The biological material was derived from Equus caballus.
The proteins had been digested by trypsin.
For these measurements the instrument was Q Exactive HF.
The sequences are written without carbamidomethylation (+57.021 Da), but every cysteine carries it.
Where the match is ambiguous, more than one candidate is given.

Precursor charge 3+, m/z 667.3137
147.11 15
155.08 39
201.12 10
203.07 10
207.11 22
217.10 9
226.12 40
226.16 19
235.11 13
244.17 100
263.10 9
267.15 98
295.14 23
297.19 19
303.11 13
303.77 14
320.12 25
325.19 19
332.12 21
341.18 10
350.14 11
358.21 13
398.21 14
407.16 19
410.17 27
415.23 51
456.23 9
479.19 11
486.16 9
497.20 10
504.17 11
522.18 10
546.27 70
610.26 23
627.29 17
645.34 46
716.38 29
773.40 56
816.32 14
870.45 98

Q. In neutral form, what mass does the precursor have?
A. 1998.919 Da, i.e. (m/z − 1.00728) × 3.

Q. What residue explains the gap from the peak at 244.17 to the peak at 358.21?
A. They sit 114.04 apart, and that matches asparagine (N) (residue mass 114.04).

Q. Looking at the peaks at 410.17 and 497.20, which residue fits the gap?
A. Gap: 87.03 | Match: serine (S) | Residue mass: 87.03

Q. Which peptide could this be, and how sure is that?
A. FFDSFGDLSNPGAVMGNPK
Estimated probability: 99%

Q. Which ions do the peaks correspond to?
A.
147.11: y(1) +K
244.17: y(2) +P
358.21: y(3) +N
415.23: y(4) +G
546.27: y(5) +M
645.34: y(6) +V
716.38: y(7) +A
773.40: y(8) +G
870.45: y(9) +P
295.14: b(2) +FF
410.17: b(3) +D
497.20: b(4) +S
816.32: b(7) +FGD
226.16: y(2)-H2O
341.18: y(3)-NH3
398.21: y(4)-NH3
479.19: b(4)-H2O
267.15: a(2)
155.08: int PG
201.12: int LS
203.07: int DS
207.11: int SF-CO
217.10: int SF-H2O
226.12: int PGA
235.11: int SF
263.10: int FD
303.11: int MGN
320.12: int FGD
325.19: int PGAV
332.12: int FDS-H2O
350.14: int FDS
407.16: int DSFG
456.23: int PGAVM

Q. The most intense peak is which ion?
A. m/z 244.17 is y(2): the last 2 residues (PK), charge 1+.

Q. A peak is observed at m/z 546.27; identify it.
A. mz=546.27; ion=y(5); description=the last 5 residues (MGNPK), charge 1+

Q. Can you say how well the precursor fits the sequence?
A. That is an error of +2.4 ppm, since the calculated m/z is 667.3121.

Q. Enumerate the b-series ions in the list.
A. b2, b3, b4 and b7.